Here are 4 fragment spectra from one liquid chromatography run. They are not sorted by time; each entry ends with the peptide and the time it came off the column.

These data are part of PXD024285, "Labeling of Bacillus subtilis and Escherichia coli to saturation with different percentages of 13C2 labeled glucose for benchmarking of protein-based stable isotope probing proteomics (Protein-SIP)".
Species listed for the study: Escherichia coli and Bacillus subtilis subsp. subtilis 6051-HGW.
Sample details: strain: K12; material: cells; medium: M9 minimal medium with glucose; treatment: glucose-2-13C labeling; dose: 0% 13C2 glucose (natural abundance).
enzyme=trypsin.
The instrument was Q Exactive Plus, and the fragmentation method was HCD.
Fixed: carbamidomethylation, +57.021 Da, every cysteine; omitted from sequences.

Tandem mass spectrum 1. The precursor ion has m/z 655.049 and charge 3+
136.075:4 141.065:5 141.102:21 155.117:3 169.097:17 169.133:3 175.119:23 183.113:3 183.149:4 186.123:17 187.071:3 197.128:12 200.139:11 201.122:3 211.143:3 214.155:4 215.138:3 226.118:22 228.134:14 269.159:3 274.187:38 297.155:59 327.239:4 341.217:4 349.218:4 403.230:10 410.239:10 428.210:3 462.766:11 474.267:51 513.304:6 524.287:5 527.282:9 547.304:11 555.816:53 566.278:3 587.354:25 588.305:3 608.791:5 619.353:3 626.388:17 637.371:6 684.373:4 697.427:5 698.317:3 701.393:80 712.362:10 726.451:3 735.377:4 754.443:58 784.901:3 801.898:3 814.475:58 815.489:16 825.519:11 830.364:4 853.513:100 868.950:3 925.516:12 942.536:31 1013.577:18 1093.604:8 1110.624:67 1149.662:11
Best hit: KVVADIAGVPAQINIAEVR
Reliability: high, 99%
What each peak is:
136.075 4 none
141.065 5 none
141.102 21 internal-PA-CO
155.117 3 b3-H2O++
169.097 17 internal-PA
169.133 3 internal-VP-CO
175.119 23 y1
183.113 3 none
183.149 4 none
186.123 17 none
187.071 3 internal-AD
197.128 12 internal-VP
200.139 11 internal-IN-CO
201.122 3 none
211.143 3 b2-NH3
214.155 4 none
215.138 3 none
226.118 22 none
228.134 14 internal-IN
269.159 3 none
274.187 38 y2
297.155 59 internal-PAQ
327.239 4 b3
341.217 4 internal-INI
349.218 4 b7++
403.230 10 y3
410.239 10 internal-PAQI
428.210 3 none
462.766 11 y8-H2O++
474.267 51 y4
513.304 6 b5
524.287 5 internal-PAQIN
527.282 9 none
547.304 11 y10-NH3++
555.816 53 y10++
566.278 3 none
587.354 25 y5
588.305 3 none
608.791 5 none
619.353 3 none
626.388 17 b6
637.371 6 internal-PAQINI
684.373 4 y6-NH3
697.427 5 b7
698.317 3 none
701.393 80 y6
712.362 10 none
726.451 3 a8
735.377 4 none
754.443 58 b8
784.901 3 none
801.898 3 none
814.475 58 y7
815.489 16 none
825.519 11 a9
830.364 4 none
853.513 100 b9
868.950 3 none
925.516 12 y8-NH3
942.536 31 y8
1013.577 18 y9
1093.604 8 y10-NH3
1110.624 67 y10
1149.662 11 b12
tR = 117.8 min

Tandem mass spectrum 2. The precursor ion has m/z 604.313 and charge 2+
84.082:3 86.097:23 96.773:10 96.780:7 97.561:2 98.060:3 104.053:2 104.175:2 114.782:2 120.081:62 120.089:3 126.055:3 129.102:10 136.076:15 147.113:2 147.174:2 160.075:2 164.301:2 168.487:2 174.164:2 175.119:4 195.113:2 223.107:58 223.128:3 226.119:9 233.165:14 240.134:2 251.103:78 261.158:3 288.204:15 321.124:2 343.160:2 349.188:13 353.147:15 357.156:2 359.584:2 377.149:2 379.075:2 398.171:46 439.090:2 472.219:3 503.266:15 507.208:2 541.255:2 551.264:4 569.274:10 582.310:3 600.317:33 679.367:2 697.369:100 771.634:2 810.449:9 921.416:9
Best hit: SYFIPPPQMK
Reliability: high, 99%
What each peak is:
84.082 3 K-NH3 immonium
86.097 23 L/I immonium
96.773 10 none
96.780 7 none
97.561 2 none
98.060 3 none
104.053 2 M immonium
104.175 2 none
114.782 2 none
120.081 62 F immonium
120.089 3 none
126.055 3 none
129.102 10 y1-H2O
136.076 15 Y immonium
147.113 2 y1
147.174 2 none
160.075 2 none
164.301 2 none
168.487 2 none
174.164 2 none
175.119 4 none
195.113 2 internal-PP
223.107 58 a2
223.128 3 none
226.119 9 internal-PQ
233.165 14 internal-FI-CO
240.134 2 none
251.103 78 b2
261.158 3 internal-FI
288.204 15 none
321.124 2 none
343.160 2 none
349.188 13 y6++
353.147 15 none
357.156 2 internal-PQM
359.584 2 none
377.149 2 none
379.075 2 none
398.171 46 b3
439.090 2 none
472.219 3 none
503.266 15 y4
507.208 2 none
541.255 2 none
551.264 4 internal-PPPQM
569.274 10 none
582.310 3 none
600.317 33 y5
679.367 2 none
697.369 100 y6
771.634 2 none
810.449 9 y7
921.416 9 none
tR = 83.2 min

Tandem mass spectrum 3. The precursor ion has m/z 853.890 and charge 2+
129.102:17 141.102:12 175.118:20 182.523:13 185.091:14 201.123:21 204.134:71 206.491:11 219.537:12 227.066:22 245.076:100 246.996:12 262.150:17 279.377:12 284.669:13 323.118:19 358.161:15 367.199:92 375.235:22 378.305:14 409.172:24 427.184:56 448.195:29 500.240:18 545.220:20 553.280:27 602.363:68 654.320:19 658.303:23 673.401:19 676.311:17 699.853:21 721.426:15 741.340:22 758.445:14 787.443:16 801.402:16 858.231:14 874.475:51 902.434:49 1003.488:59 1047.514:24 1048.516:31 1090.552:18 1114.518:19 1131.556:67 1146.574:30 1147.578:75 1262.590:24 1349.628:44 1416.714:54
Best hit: EDLSMQTTFTWYGK
Reliability: high, 99%
What each peak is:
129.102 17 y1-H2O
141.102 12 none
175.118 20 none
182.523 13 none
185.091 14 none
201.123 21 internal-LS
204.134 71 y2
206.491 11 none
219.537 12 none
227.066 22 b2-H2O
245.076 100 b2
246.996 12 none
262.150 17 none
279.377 12 none
284.669 13 none
323.118 19 none
358.161 15 b3
367.199 92 y3
375.235 22 none
378.305 14 none
409.172 24 none
427.184 56 b4-H2O
448.195 29 none
500.240 18 none
545.220 20 none
553.280 27 y4
602.363 68 none
654.320 19 y5
658.303 23 none
673.401 19 none
676.311 17 none
699.853 21 none
721.426 15 none
741.340 22 none
758.445 14 none
787.443 16 none
801.402 16 y6
858.231 14 none
874.475 51 none
902.434 49 y7
1003.488 59 y8
1047.514 24 none
1048.516 31 none
1090.552 18 none
1114.518 19 y9-NH3
1131.556 67 y9
1146.574 30 none
1147.578 75 none
1262.590 24 y10
1349.628 44 y11
1416.714 54 none
Likely interfering peptide: SAIPMGCVLTLPATGSESNAGAVISR, charge 3, m/z 853.77; its peaks: 175.118 [y1] | 262.150 [y2] | 375.235 [y3] | 602.363 [y6] | 673.401 [y7] | 787.443 [y8] | 874.475 [y9] | 1090.552 [y11] | 1147.578 [y12] | 1416.714 [y15]
tR = 111.6 min

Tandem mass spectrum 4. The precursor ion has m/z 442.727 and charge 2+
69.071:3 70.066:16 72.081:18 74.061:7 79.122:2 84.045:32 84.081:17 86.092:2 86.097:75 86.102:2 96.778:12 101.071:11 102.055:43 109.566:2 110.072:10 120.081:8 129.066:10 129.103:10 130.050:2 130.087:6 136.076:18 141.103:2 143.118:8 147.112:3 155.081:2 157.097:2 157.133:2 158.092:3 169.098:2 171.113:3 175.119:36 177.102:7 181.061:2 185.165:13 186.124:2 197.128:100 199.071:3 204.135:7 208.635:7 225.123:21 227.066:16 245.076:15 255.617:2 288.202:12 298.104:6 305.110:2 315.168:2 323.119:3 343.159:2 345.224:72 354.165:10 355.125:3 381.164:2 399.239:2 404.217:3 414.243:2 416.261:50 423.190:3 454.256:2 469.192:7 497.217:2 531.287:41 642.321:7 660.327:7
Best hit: (-17.03)-QIEDAGLR
Reliability: high, 99%
What each peak is:
69.071 3 none
70.066 16 none
72.081 18 none
74.061 7 none
79.122 2 none
84.045 32 a1
84.081 17 none
86.092 2 none
86.097 75 L/I immonium
86.102 2 none
96.778 12 none
101.071 11 Q immonium
102.055 43 E immonium
109.566 2 none
110.072 10 none
120.081 8 none
129.066 10 internal-AG
129.103 10 none
130.050 2 none
130.087 6 none
136.076 18 none
141.103 2 none
143.118 8 internal-GL-CO
147.112 3 none
155.081 2 none
157.097 2 none
157.133 2 none
158.092 3 y1-NH3
169.098 2 none
171.113 3 internal-GL
175.119 36 y1
177.102 7 none
181.061 2 none
185.165 13 none
186.124 2 none
197.128 100 a2
199.071 3 none
204.135 7 none
208.635 7 y4++
225.123 21 b2
227.066 16 internal-ED-H2O
245.076 15 internal-ED
255.617 2 none
288.202 12 y2
298.104 6 none
305.110 2 none
315.168 2 none
323.119 3 none
343.159 2 none
345.224 72 y3
354.165 10 b3
355.125 3 none
381.164 2 none
399.239 2 y4-NH3
404.217 3 none
414.243 2 none
416.261 50 y4
423.190 3 none
454.256 2 none
469.192 7 b4
497.217 2 none
531.287 41 y5
642.321 7 y6-H2O
660.327 7 y6
tR = 73.9 min